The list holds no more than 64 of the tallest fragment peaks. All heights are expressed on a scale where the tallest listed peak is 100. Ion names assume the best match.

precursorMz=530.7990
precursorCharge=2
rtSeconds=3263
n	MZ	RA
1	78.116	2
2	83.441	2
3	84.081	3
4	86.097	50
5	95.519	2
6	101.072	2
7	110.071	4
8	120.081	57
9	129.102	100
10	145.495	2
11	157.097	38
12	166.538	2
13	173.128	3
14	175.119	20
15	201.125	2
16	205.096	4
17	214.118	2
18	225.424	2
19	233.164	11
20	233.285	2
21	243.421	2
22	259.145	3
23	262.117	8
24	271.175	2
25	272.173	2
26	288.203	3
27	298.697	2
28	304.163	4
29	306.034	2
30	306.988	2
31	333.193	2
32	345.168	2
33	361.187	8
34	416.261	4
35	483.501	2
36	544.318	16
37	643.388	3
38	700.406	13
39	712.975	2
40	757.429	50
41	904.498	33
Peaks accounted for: 175.119 (y1 +R) | 288.203 (y2 +L) | 416.261 (y3 +Q) | 544.318 (y4 +Q) | 643.388 (y5 +V) | 700.406 (y6 +G) | 757.429 (y7 +G) | 904.498 (y8 +F) | 157.097 (b1 +[+43.0058]-I) | 304.163 (b2 +F) | 361.187 (b3 +G) | 271.175 (y2-NH3) | 129.102 (a1) | 333.193 (a3) | 205.096 (internal FG) | 214.118 (internal GGV) | 262.117 (internal FGG) | 86.097 (imm L/I) | 101.072 (imm Q) | 120.081 (imm F)
Candidate peptides:
  [+43.0058]-IFGGVQQLR - 0.99
Calculated mass: 1059.5825 Da; Share of listed intensity explained: 88%; Taxon: Homo sapiens; Stretches of unproven order: none

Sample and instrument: This one is from Homo sapiens. Recorded for this sample: material: lung tissue; clinical group: adjacent non-tumor lung; method: label-free LC-MS/MS, Q Exactive, basic reversed-phase fractionation; fraction: bRPLC fraction 04. Digested with trypsin. These are HCD spectra.